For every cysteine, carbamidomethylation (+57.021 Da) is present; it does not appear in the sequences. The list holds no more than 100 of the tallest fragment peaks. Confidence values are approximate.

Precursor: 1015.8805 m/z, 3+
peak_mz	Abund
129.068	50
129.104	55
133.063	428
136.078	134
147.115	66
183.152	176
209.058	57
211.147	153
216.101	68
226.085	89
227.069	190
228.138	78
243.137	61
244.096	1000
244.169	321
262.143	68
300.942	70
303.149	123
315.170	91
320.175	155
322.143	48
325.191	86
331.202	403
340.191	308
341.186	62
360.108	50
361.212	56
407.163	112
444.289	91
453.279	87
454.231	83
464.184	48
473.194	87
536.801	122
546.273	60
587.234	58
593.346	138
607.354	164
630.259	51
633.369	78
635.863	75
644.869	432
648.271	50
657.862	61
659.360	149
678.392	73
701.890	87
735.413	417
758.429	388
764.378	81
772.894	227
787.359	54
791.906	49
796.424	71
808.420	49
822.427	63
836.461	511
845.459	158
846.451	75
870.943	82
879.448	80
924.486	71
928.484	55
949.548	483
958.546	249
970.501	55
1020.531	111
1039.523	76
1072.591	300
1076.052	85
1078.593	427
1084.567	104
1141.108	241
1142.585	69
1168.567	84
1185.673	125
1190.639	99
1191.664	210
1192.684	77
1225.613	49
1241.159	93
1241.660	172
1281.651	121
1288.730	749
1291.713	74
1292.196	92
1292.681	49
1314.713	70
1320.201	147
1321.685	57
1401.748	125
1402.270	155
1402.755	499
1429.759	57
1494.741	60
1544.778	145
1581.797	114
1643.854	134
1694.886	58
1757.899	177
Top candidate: YRPELVSLNLEDDVNPLELTGAYLSPK, confident
Formula: C137H217N33O45 | Matched intensity: 61% | Organism: Carnobacterium maltaromaticum | Measured neutral mass: 3044.620 Da | Order not fixed by the main ion series: Y1-R2, P3-E4, P16-L17
Marked peaks:
internal GA 129.068
y1-18 129.104
immonium Y 136.078
y1 147.115
internal PL-28 183.152
internal PL 211.147
internal LN 228.138
internal EL 243.137
y2 244.169
b2-17 303.149
internal SLN 315.170
b2 320.175
internal NPL 325.191
y3 331.202
internal PEL 340.191
internal EDD 360.108
y4 444.289
internal PLEL 453.279
internal LEDD 473.194
b9(2+) 536.801
b4 546.273
b10(2+) 593.346
y5 607.354
y12-18(2+) 635.863
y12(2+) 644.869
b11(2+) 657.862
b5 659.360
y6 678.392
y13(2+) 701.890
y7 735.413
b6 758.429
b13-17(2+) 764.378
b13(2+) 772.894
b14(2+) 822.427
y8 836.461
b7 845.459
b15-17(2+) 870.943
b15(2+) 879.448
y9 949.548
b8 958.546
b9 1072.591
y10 1078.593
b10 1185.673
y23-18(2+) 1241.660
y12 1288.730
b11 1314.713
a12 1401.748
b12 1429.759
b13 1544.778
b14 1643.854
b15 1757.899

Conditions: The sample: material: bacterial cells; medium: meat simulation medium; time: exponential growth phase. The peptides result from digestion with trypsin. Mass spectrometer Q Exactive HF-X, fragmentation HCD.